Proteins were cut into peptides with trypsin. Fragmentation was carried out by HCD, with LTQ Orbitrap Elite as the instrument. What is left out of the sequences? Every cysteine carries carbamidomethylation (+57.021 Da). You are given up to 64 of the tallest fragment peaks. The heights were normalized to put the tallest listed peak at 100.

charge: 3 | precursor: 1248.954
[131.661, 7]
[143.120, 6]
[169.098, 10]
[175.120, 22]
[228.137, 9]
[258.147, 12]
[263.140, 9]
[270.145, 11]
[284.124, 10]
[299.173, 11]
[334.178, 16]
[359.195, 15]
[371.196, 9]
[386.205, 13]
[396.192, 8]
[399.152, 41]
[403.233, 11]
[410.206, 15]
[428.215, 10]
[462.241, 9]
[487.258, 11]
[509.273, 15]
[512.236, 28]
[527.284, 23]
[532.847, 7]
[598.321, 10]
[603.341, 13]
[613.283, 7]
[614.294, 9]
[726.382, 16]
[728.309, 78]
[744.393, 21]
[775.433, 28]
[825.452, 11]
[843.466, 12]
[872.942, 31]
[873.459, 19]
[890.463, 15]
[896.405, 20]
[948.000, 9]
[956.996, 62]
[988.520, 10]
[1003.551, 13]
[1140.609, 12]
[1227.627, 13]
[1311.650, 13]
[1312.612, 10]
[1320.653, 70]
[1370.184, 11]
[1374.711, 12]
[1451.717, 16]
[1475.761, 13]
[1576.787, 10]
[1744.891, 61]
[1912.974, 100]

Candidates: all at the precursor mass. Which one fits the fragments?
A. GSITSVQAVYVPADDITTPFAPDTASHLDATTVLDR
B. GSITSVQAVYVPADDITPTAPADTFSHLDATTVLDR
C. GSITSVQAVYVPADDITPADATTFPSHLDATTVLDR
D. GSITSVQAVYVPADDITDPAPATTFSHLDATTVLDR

D, that is, GSITSVQAVYVPADDITDPAPATTFSHLDATTVLDR.

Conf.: almost certain
Fragment assignments:
  169.10 int(PA)
  175.12 y1
  228.14 int(VQ)
  258.15 b3
  263.14 int(VY)
  270.15 int(PAT)
  284.12 int(PAD)
  299.17 int(VQA)
  334.18 int(AVY)
  359.20 b4
  371.20 int(PATT)
  386.21 y3-NH3
  399.15 int(PADD)
  403.23 y3
  428.22 b5-H2O
  512.24 int(PADDI)
  527.28 b6-H2O
  613.28 int(PADDIT)
  726.38 b8-H2O
  744.39 b8
  775.43 y7
  825.45 b9-H2O
  843.47 b9
  872.94 y16++
  890.46 y8
  948.00 y18-H2O++
  957.00 y18++
  988.52 b10-H2O
  1003.55 y9
  1140.61 y10
  1227.63 y11
  1311.65 y25-H2O++
  1320.65 y25++
  1370.18 y26++
  1374.71 y12
  1451.72 y27++
  1475.76 y13
  1744.89 y16
  1912.97 y18